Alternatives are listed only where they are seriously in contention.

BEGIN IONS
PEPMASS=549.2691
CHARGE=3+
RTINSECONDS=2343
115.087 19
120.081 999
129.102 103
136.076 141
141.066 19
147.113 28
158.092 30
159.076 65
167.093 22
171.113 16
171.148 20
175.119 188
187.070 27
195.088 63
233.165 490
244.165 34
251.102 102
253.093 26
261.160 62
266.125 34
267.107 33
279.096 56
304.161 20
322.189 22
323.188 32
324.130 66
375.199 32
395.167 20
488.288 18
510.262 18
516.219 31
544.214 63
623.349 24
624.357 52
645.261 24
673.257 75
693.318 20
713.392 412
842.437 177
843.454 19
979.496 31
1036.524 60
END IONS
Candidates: {"FIDYAGHEPQLAER": "99%"}
PTMs: none | Calculated mass: 1644.7896 Da | Intensity explained: 81% | Backbone bonds with an ion: 9 of 13 | Measured neutral mass: 1644.785 Da
What each peak is: 120.081 immonium F | 136.076 immonium Y | 158.092 y1-NH3 | 167.093 internal-GH-CO | 175.119 y1 | 195.088 internal-GH | 233.165 a2 | 251.102 internal-DY-CO | 261.160 b2 | 266.125 internal-AGH | 267.107 internal-HE | 279.096 internal-DY | 304.161 y2 | 324.130 internal-GHE | 375.199 y3 | 395.167 internal-AGHE | 488.288 y4 | 713.392 y6 | 842.437 y7 | 979.496 y8 | 1036.524 y9

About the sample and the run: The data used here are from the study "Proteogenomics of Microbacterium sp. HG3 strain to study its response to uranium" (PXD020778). The specimen is from Microbacterium sp. The sample: strain: HG3. Protease for the digest: trypsin. Mass spectrometer: Q Exactive HF.